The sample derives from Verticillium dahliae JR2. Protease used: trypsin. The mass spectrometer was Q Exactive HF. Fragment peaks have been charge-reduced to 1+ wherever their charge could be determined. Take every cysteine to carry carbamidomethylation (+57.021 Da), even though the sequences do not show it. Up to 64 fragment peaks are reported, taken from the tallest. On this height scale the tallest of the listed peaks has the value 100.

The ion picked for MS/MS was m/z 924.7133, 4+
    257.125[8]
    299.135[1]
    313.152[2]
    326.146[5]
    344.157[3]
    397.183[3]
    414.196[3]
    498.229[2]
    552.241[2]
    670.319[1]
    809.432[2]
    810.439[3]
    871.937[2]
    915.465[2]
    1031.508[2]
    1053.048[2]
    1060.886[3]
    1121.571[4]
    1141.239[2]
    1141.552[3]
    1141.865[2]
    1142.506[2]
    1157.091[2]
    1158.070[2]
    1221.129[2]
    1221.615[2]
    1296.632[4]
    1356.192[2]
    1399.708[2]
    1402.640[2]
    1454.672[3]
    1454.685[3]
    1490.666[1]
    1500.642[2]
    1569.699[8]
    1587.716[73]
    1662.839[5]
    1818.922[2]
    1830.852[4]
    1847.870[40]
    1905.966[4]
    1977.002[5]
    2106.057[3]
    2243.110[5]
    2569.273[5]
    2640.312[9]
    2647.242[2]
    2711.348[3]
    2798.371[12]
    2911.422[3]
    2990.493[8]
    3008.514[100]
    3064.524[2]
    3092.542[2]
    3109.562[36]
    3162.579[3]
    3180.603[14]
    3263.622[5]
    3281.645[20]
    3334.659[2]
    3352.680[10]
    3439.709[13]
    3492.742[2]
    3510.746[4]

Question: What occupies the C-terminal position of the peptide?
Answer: K (lysine).

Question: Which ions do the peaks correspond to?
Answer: 810.439 y8, 1296.632 y13, 1662.839 y17, 1818.922 y18 +R, 1905.966 y19 +S, 1977.002 y20 +A, 1053.048 y21++ +Q, 1121.571 y22++ +H, 1157.091 y23++ +A, 1221.129 y24++ +Q, 2569.273 y25 +Q, 2640.312 y26 +A, 2711.348 y27 +A, 1356.192 y27++, 2798.371 y28 +S, 1399.708 y28++, 2911.422 y29 +L, 3008.514 y30 +P, 3109.562 y31 +T, 3180.603 y32 +A, 1060.886 y32+++, 3281.645 y33 +T, 3352.680 y34 +A, 3439.709 y35 +S, 3510.746 y36 +A, 257.125 b3 +NAA, 344.157 b4 +S, 2990.493 y30-H2O, 3092.542 y31-NH3, 3162.579 y32-H2O, 3263.622 y33-H2O, 3334.659 y34-H2O, 3492.742 y36-H2O, 326.146 b4-H2O, 397.183 b5-H2O, 498.229 b6-H2O, 670.319 b8-H2O, 1141.552 b24-NH3++

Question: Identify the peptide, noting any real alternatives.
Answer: NAASATATPLSAAQQAHQASRPPATPTSNSGYATSALK
P(correct): 99%

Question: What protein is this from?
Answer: RNA polymerase II degradation factor 1 (BJF96_g7693, A0AA44WD98), residues 335 to 372; the same sequence is also encoded elsewhere (other genes: 1).